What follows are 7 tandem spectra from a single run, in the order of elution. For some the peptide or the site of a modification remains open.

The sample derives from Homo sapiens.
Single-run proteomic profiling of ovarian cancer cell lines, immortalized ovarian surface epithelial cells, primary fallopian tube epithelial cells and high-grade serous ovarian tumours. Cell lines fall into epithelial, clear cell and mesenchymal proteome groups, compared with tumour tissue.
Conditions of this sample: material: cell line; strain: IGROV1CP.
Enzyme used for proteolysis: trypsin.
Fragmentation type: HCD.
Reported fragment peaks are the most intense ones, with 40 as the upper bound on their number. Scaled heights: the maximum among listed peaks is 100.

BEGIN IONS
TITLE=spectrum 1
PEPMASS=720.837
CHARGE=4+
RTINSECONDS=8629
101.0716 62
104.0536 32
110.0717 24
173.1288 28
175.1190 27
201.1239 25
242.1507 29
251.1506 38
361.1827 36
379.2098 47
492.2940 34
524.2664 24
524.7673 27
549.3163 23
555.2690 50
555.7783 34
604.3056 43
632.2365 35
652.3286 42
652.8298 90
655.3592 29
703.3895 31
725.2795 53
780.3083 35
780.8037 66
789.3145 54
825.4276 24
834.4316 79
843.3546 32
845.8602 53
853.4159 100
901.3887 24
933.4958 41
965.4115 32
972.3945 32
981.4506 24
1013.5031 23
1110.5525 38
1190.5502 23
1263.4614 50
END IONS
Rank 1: IHQIGPGMVQQIQSVC(+57.02)MEC(+57.02)QGHGER with an M+1 precursor (0.85)
Cleavages seen: 16 of 24
Protein's organism: Homo sapiens
Annotation: 175.1190 -> y1, 361.1827 -> y3, 555.2690 -> y5, 843.3546 -> y7, 972.3945 -> y8, 1263.4614 -> y10, 632.2365 -> y10^2, 725.2795 -> y12^2, 789.3145 -> y13^2, 845.8602 -> y14^2, 251.1506 -> b2, 379.2098 -> b3, 492.2940 -> b4, 549.3163 -> b5, 703.3895 -> b7, 834.4316 -> b8, 933.4958 -> b9, 780.3083 -> y13-18^2, 780.8037 -> y13-17^2, 965.4115 -> y16-17^2, 242.1507 -> internal-QI, 101.0716 -> imm Q, 104.0536 -> imm M, 110.0717 -> imm H

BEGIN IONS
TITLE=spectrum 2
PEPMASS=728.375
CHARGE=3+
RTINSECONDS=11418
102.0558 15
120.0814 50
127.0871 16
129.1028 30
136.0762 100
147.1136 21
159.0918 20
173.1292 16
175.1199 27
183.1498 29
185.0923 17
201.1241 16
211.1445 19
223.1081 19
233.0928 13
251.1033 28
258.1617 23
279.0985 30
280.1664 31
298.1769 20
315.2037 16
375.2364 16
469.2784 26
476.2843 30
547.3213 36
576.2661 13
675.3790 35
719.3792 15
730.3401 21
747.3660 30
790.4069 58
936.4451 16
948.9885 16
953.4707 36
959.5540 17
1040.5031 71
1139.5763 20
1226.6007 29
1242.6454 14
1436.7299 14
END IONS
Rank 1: (+43.01)-YDPSLKPLSVSYDQATSLR (0.65); alternatively YDPSLK(+43.01)PLSVSYDQATSLR (0.30)
Too few site-determining ions to place the modification firmly.
Protein's organism: Homo sapiens
Annotation for the first candidate: 175.1199 -> y1, 375.2364 -> y3, 476.2843 -> y4, 547.3213 -> y5, 675.3790 -> y6, 790.4069 -> y7, 953.4707 -> y8, 1040.5031 -> y9, 1139.5763 -> y10, 1226.6007 -> y11, 1436.7299 -> y13, 747.3660 -> b6, 936.4451 -> y8-17, 730.3401 -> b6-17, 719.3792 -> a6, 173.1292 -> internal-SL-28, 183.1498 -> internal-PL-28, 185.0923 -> internal-PS, 201.1241 -> internal-SL, 211.1445 -> internal-PL, 223.1081 -> internal-SY-28, 233.0928 -> internal-SY-18, 251.1033 -> internal-SY, 279.0985 -> internal-YD, 280.1664 -> internal-PSL-18, 298.1769 -> internal-PSL, 136.0762 -> imm Y

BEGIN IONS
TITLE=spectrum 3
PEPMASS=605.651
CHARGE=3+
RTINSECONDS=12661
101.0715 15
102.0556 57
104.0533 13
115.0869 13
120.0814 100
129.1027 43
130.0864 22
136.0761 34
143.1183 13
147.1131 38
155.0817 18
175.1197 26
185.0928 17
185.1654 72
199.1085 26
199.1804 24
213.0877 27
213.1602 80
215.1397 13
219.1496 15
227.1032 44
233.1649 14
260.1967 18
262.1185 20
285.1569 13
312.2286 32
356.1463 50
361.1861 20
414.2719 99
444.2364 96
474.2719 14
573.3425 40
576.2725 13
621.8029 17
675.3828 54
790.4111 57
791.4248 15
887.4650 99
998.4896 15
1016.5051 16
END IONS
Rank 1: VLVFNPEEPDGGFPGLK (0.99)
Cleavages seen: 10 of 16
Protein's organism: Homo sapiens
Annotation: 147.1131 -> y1, 260.1967 -> y2, 414.2719 -> y4, 675.3828 -> y7, 790.4111 -> y8, 887.4650 -> y9, 444.2364 -> y9^2, 1016.5051 -> y10, 621.8029 -> y12^2, 213.1602 -> b2, 312.2286 -> b3, 573.3425 -> b5, 129.1027 -> y1-18, 130.0864 -> y1-17, 998.4896 -> y10-18, 185.1654 -> a2, 155.0817 -> internal-PG, 185.0928 -> internal-PD-28, 199.1085 -> internal-PE-28, 213.0877 -> internal-PD, 227.1032 -> internal-PE, 262.1185 -> internal-FN, 356.1463 -> internal-PEE, 361.1861 -> internal-VFN, 474.2719 -> internal-LVFN, 102.0556 -> imm E, 120.0814 -> imm F

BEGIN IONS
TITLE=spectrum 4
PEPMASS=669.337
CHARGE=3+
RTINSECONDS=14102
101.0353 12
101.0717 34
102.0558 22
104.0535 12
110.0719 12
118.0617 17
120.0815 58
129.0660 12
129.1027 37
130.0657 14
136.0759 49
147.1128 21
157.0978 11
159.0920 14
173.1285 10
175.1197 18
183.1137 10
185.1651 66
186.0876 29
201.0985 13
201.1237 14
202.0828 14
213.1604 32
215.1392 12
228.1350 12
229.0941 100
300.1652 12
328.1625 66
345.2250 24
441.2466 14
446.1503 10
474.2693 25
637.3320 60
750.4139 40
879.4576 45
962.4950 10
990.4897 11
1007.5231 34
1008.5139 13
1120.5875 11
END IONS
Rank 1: (+43.01)-GQVLNSDELQELYEGLR (0.99)
Cleavages seen: 11 of 16
Protein's organism: Homo sapiens
Annotation: 175.1197 -> y1, 345.2250 -> y3, 474.2693 -> y4, 637.3320 -> y5, 750.4139 -> y6, 879.4576 -> y7, 1007.5231 -> y8, 101.0353 -> b1, 229.0941 -> b2, 328.1625 -> b3, 441.2466 -> b4, 990.4897 -> y8-17, 201.0985 -> a2, 300.1652 -> a3, 185.1651 -> internal-VL-28, 202.0828 -> internal-NS, 213.1604 -> internal-VL, 228.1350 -> internal-QV, 446.1503 -> internal-NSDE, 101.0717 -> imm Q, 102.0558 -> imm E, 136.0759 -> imm Y

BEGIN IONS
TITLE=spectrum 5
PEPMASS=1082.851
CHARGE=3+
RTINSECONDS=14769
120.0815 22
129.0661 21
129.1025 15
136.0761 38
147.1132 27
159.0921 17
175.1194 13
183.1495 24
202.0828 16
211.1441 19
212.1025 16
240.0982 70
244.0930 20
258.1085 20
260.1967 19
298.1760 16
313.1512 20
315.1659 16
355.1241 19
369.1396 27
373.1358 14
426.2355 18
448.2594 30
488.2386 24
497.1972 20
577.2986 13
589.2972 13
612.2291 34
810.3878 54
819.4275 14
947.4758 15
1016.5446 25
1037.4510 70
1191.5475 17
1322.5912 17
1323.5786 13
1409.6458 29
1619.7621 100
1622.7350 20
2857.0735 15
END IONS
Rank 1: (-17.03)-QQEQDPTNLYISNLPLSMDEQELEGMLK (0.99)
Cleavages seen: 15 of 27
Protein's organism: Homo sapiens
Annotation: 147.1132 -> y1, 260.1967 -> y2, 448.2594 -> y4, 577.2986 -> y5, 819.4275 -> y7, 947.4758 -> y8, 1191.5475 -> y10, 1322.5912 -> y11, 1409.6458 -> y12, 1619.7621 -> y14, 810.3878 -> y14^2, 240.0982 -> b2, 369.1396 -> b3, 497.1972 -> b4, 612.2291 -> b5, 1037.4510 -> b9, 129.1025 -> y1-18, 212.1025 -> a2, 183.1495 -> internal-LP-28, 202.0828 -> internal-SN, 211.1441 -> internal-LP, 244.0930 -> internal-QD, 258.1085 -> internal-QE, 298.1760 -> internal-PLS, 313.1512 -> internal-PTN, 315.1659 -> internal-ISN, 355.1241 -> internal-EQD-18, 373.1358 -> internal-EQD, 426.2355 -> internal-PTNL, 589.2972 -> internal-PTNLY, 136.0761 -> imm Y

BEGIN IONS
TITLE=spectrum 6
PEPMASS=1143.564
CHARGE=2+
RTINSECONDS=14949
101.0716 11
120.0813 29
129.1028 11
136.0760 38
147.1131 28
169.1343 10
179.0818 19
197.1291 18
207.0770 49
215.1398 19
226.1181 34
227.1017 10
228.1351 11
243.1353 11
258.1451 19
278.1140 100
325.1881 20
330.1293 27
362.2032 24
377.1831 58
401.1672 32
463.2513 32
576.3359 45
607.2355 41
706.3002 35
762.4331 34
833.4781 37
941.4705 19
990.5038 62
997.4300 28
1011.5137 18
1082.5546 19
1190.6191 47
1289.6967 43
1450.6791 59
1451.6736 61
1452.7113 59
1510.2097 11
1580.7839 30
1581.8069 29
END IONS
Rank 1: (+43.01)-YAVDDVQYVDEIASVLTSQK (0.99)
Cleavages seen: 13 of 19
Protein's organism: Homo sapiens
Annotation: 147.1131 -> y1, 362.2032 -> y3, 463.2513 -> y4, 576.3359 -> y5, 762.4331 -> y7, 833.4781 -> y8, 1190.6191 -> y11, 1289.6967 -> y12, 207.0770 -> b1, 278.1140 -> b2, 377.1831 -> b3, 607.2355 -> b5, 706.3002 -> b6, 997.4300 -> b8, 129.1028 -> y1-18, 258.1451 -> y2-17, 179.0818 -> a1, 197.1291 -> internal-LT-18, 215.1398 -> internal-LT, 228.1351 -> internal-VQ, 243.1353 -> internal-EI, 330.1293 -> internal-VDD, 401.1672 -> internal-AVDD, 101.0716 -> imm Q, 136.0760 -> imm Y

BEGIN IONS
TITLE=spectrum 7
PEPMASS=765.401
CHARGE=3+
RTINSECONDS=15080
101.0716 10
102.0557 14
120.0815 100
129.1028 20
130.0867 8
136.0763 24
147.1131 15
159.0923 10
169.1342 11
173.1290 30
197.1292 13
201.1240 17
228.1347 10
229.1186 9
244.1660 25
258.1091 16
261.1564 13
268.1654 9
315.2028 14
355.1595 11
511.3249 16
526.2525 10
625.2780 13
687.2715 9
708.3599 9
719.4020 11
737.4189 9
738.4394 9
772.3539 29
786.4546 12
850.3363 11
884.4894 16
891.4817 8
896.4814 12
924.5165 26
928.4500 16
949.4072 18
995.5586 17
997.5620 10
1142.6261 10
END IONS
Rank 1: (+42.01)-DVPVAEEVSALFAGELNPVAPK (0.90)
Cleavages seen: 7 of 21
Protein's organism: Homo sapiens
Annotation: 147.1131 -> y1, 244.1660 -> y2, 315.2028 -> y3, 511.3249 -> y5, 924.5165 -> y9, 995.5586 -> y10, 1142.6261 -> y11, 129.1028 -> y1-18, 130.0867 -> y1-17, 229.1186 -> a2, 258.1091 -> internal-AGE, 268.1654 -> internal-PVA, 526.2525 -> internal-PVAEE, 102.0557 -> imm E, 120.0815 -> imm F